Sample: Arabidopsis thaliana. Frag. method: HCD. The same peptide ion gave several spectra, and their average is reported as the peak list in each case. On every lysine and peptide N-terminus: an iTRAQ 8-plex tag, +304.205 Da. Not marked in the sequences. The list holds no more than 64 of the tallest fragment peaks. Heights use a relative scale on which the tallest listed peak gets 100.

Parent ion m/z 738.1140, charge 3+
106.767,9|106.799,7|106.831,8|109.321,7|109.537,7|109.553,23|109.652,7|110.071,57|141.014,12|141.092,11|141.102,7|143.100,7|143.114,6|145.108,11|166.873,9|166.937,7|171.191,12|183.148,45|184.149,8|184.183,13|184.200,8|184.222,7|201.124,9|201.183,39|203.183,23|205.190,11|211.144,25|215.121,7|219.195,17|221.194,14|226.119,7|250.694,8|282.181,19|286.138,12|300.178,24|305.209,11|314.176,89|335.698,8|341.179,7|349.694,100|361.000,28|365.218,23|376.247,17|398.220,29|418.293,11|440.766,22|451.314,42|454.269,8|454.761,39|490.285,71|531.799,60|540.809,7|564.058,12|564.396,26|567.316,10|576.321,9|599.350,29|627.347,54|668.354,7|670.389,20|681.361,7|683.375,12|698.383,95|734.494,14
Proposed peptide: ANHAPIATAVDIGILK
Estimated probability: 99%
Alternative assignments: none in contention
Formula: C86[13C]14H170N26[15N]2O27; Bonds covered: 12 of 15; Protein match: ATP synthase epsilon chain, chloroplastic (atpE, P09468); Location: 35-50; Species: Arabidopsis thaliana; Residues the ladder does not order: A7-T8, V10-D11, G13-I14
Explained peaks:
immonium H	110.071
PI-CO internal	183.148
PI-CO internal isotope	184.149
PI internal	211.144
API internal	282.181
AVD internal	286.138
tag ion	305.209
b(3) 2+	314.176
b(4)-NH3 2+	341.179
b(4) 2+	349.694
b(1)	376.247
b(5) 2+	398.220
y(1)	451.314
b(6) 2+	454.761
b(2)	490.285
b(8)-H2O 2+	531.799
b(8) 2+	540.809
y(2)	564.396
b(9)-H2O 2+	567.316
b(9) 2+	576.321
a(3)	599.350
b(3)	627.347
a(4)	670.389
b(4)-NH3	681.361
b(11) 2+	683.375
b(4)	698.383
y(4)	734.494